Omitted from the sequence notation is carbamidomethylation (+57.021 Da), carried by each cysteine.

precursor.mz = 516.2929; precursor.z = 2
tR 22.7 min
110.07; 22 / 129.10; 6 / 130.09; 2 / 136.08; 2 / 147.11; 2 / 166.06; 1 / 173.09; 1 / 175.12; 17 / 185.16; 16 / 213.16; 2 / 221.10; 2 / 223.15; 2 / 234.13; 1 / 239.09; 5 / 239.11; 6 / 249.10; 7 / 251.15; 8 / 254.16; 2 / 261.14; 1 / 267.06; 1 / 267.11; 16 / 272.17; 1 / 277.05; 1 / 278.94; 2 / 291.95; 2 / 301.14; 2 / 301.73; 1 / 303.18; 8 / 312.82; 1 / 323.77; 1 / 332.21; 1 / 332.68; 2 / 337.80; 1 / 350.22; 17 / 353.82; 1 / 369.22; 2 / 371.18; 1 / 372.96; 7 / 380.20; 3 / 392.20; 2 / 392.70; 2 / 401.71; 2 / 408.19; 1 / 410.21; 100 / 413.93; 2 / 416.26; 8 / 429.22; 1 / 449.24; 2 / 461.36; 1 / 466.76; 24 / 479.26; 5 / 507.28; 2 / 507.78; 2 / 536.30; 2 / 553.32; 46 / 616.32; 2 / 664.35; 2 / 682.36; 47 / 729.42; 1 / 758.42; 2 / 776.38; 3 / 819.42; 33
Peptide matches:
1) VLHEHIQR, probability 99%
Modified residues: none; Precursor neutral mass: 1030.571 Da; Order not shown by the fragments: none
Peak identities: {"175.12": "y1 +R", "303.18": "y2 +Q", "416.26": "y3 +I", "553.32": "y4 +H", "682.36": "y5 +E", "819.42": "y6 +H", "410.21": "y6++", "466.76": "y7++ +L", "213.16": "b2 +VL", "350.22": "b3 +H", "479.26": "b4 +E", "616.32": "b5 +H", "536.30": "y4-NH3", "664.35": "y5-H2O", "332.68": "y5-H2O++", "332.21": "b3-H2O", "185.16": "a2", "507.28": "parent-H2O++", "507.78": "parent-NH3++", "223.15": "internal-LH-CO", "239.11": "internal-HE-CO", "249.10": "internal-HE-H2O", "251.15": "internal-LH", "267.11": "internal-HE", "380.20": "internal-LHE", "110.07": "imm H"}

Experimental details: Taxonomy: Homo sapiens. Acquired with HCD fragmentation.